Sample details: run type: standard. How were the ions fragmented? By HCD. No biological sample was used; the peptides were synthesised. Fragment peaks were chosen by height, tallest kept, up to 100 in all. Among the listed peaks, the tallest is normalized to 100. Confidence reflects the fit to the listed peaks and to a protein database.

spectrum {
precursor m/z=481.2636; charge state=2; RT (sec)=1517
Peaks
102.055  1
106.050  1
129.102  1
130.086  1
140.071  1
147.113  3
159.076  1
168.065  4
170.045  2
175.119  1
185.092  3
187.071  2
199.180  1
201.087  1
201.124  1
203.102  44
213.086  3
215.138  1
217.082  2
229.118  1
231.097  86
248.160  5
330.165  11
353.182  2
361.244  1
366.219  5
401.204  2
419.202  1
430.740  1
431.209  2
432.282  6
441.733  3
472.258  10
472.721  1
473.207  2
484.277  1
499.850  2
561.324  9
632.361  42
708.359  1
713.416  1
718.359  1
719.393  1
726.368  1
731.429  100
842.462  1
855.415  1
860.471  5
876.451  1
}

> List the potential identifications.
TEVAEALTK, confident

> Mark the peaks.
m/z 147.11: y_1
m/z 248.16: y_2
m/z 361.24: y_3
m/z 432.28: y_4
m/z 561.32: y_5
m/z 632.36: y_6
m/z 731.43: y_7
m/z 366.22: y_7(2+)
m/z 860.47: y_8
m/z 430.74: y_8(2+)
m/z 231.10: b_2
m/z 330.17: b_3
m/z 401.20: b_4
m/z 129.10: y_1-H2O
m/z 130.09: y_1-NH3
m/z 713.42: y_7-H2O
m/z 842.46: y_8-H2O
m/z 213.09: b_2-H2O
m/z 203.10: a_2
m/z 472.26: parent-H2O(2+)
m/z 201.09: internal-AE
m/z 201.12: internal-EV-CO
m/z 215.14: internal-LT
m/z 229.12: internal-EV
m/z 102.06: imm. E